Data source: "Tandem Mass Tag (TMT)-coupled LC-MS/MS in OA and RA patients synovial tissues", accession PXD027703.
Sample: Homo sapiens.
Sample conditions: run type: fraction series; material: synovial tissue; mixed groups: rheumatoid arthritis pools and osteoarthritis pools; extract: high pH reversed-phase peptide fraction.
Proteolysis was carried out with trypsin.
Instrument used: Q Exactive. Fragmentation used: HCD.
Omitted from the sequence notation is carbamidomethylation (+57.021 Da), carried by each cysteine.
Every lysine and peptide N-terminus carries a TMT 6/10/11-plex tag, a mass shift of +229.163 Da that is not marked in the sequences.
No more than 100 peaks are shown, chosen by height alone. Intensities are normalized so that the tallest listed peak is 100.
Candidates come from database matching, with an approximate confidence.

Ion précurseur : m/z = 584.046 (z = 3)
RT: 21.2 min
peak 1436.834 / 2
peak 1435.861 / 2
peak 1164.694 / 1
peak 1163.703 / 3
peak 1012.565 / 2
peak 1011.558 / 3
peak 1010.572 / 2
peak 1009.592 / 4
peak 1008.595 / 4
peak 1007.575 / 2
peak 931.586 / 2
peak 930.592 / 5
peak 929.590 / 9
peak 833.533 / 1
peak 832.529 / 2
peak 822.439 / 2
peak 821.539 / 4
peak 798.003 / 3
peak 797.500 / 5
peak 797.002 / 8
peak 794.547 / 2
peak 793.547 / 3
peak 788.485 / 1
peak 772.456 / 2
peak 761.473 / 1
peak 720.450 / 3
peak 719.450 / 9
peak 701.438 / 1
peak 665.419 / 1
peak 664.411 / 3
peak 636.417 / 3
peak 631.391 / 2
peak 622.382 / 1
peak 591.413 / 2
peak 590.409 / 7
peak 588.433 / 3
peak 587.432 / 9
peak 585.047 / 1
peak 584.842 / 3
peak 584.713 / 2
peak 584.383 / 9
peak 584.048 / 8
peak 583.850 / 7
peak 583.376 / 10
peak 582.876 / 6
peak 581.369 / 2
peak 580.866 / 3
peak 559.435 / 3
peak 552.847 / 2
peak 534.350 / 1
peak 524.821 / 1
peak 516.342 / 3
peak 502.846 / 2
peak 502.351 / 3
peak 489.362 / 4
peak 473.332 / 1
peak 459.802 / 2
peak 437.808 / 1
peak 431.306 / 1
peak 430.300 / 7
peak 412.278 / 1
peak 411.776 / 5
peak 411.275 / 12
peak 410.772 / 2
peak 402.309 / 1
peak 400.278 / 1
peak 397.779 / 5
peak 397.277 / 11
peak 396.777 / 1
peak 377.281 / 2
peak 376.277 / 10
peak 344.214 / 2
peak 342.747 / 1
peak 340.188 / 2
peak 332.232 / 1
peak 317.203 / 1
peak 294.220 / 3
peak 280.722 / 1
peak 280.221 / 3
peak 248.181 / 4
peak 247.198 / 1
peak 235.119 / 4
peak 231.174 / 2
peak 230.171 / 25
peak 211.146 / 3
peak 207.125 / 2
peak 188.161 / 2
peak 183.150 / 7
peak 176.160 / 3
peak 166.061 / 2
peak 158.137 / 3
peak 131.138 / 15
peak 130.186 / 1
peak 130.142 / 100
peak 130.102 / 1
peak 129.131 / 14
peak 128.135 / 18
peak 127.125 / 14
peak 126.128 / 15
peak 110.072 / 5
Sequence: KPHPIETLK (confidence 99%)
Formula: C73[13C]12H143N16[15N]3O19
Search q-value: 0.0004
From protein: Titin (TTN, Q8WZ42)
Observed mass: 1749.116 Da
What each peak is: 110.07 = immonium H | 126.13 = reporter | 127.13 = reporter | 128.14 = reporter | 129.13 = reporter | 130.14 = reporter | 131.14 = reporter | 183.15 = internal PI-CO | 207.13 = internal PH-CO | 211.15 = internal PI | 230.17 = tag ion | 231.17 = tag ion 13C | 235.12 = internal PH | 294.22 = b1^2 | 340.19 = internal PIE | 342.75 = b2^2 | 376.28 = y1 | 377.28 = y1 13C | 411.28 = b3^2 | 411.78 = b3^2 13C | 412.28 = b3^2 13C2 | 459.80 = b4^2 | 489.36 = y2 | 516.34 = b5^2 | 524.82 = y7-H2O^2 | 559.44 = a1 | 580.87 = b6^2 | 581.37 = b6^2 13C | 584.05 = p^3 | 584.38 = p^3 13C | 584.71 = p^3 13C2 | 585.05 = p^3 13C3 | 587.43 = b1 | 588.43 = b1 13C | 590.41 = y3 | 591.41 = y3 13C | 622.38 = b7-H2O^2 | 631.39 = b7^2 | 701.44 = y4-H2O | 719.45 = y4 | 720.45 = y4 13C | 793.55 = a3 | 794.55 = a3 13C | 821.54 = b3 | 832.53 = y5 | 833.53 = y5 13C | 929.59 = y6 | 930.59 = y6 13C | 1163.70 = y8